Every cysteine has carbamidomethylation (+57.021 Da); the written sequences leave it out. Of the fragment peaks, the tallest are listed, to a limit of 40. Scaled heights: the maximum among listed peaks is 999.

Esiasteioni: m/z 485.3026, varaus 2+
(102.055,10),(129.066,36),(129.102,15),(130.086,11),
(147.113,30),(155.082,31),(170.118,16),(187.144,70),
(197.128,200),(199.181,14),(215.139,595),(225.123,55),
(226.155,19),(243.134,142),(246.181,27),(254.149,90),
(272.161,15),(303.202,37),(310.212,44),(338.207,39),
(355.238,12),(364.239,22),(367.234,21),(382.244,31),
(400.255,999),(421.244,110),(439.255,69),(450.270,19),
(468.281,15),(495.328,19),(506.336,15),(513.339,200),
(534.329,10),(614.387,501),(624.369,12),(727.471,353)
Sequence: EIITIPGVK - 0.99
Elemental formula: C45H80N10O13 | Bonds covered: 7 of 8
Peak annotations:
102.055,a1
129.102,y1-H2O
130.086,y1-NH3
147.113,y1
155.082,internal PG
215.139,a2
225.123,b2-H2O
243.134,b2
246.181,y2
254.149,internal PGV
303.202,y3
338.207,b3-H2O
364.239,y7^2
367.234,internal IPGV
382.244,y4-H2O
400.255,y4
439.255,b4-H2O
513.339,y5
614.387,y6
727.471,y7

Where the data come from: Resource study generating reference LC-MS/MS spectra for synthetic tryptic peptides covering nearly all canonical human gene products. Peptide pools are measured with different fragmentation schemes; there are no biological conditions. The sample: run type: standard. Method used for fragmentation: HCD. Origin: chemical peptide synthesis.